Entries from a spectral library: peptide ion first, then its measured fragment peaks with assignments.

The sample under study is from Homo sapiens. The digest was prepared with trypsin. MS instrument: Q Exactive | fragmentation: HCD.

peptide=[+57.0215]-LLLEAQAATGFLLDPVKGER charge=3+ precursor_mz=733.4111
155.081 [3.55]
157.133 [7.96]
159.091 [12.81]
169.134 [2.87]
171.112 [9.92] = b1
173.091 [3.08]
173.128 [4.70]
175.119 [23.11] = y1
183.077 [3.45]
183.149 [4.42]
185.128 [3.98]
185.164 [2.97]
187.071 [11.51]
187.107 [2.66]
197.128 [9.25]
199.107 [4.85]
199.180 [8.00]
200.102 [14.15]
200.139 [20.76]
201.123 [11.25]
211.143 [3.15]
211.181 [8.03]
213.160 [3.89]
215.139 [7.84]
225.124 [3.96]
226.118 [2.83] = internal AAT-H2O
227.175 [4.78]
228.134 [9.97]
229.118 [4.62]
233.164 [7.84]
240.134 [7.43]
242.149 [8.39]
243.133 [10.72]
244.092 [8.23]
244.130 [11.11] = internal AAT
245.075 [3.03]
246.155 [29.35]
248.069 [7.95]
255.143 [2.67]
256.129 [3.03]
256.202 [100.00] = a2
258.145 [2.68]
261.160 [2.73]
268.165 [2.74]
271.138 [4.68] = internal AQA
272.123 [4.58]
272.172 [6.90]
284.196 [25.17] = b2
311.135 [4.03] = internal EAQ-H2O
327.201 [4.00]
329.144 [4.20] = internal EAQ
339.202 [3.09]
343.201 [4.48] = y6++
360.085 [2.88]
361.183 [11.32] = y3
373.218 [3.75]
385.208 [3.78]
397.280 [2.67] = b3
417.107 [19.12]
488.179 [11.32]
516.174 [18.62]
539.281 [2.66]
575.312 [16.49]
628.349 [2.66]
663.241 [3.48]
685.399 [62.30] = y6
688.398 [11.68]
701.882 [4.71] = y13++
715.413 [2.87]
737.408 [3.53] = y14++
800.422 [9.81] = y7
801.468 [4.24]
802.479 [4.64]
828.493 [3.02]
836.949 [3.34] = y16++
846.429 [3.60]
872.483 [3.60]
901.484 [3.26] = y17++
908.435 [2.80]
913.506 [12.10] = y8
948.557 [18.64]
950.544 [8.29] = b9-H2O
969.460 [8.76]
1026.590 [10.64] = y9
1046.607 [3.12]
1047.603 [3.77]
1056.556 [8.19]
1058.547 [2.89]
1117.632 [7.42]
1173.659 [4.35] = y10
1183.672 [18.23]
1184.659 [3.29]
1230.678 [11.02] = y11
1331.739 [11.24] = y12
1333.762 [2.81]
1402.775 [3.70] = y13
1403.761 [3.89]
1404.778 [4.13]
1473.809 [3.44] = y14
1474.791 [4.12]
Posterior probability: 0.85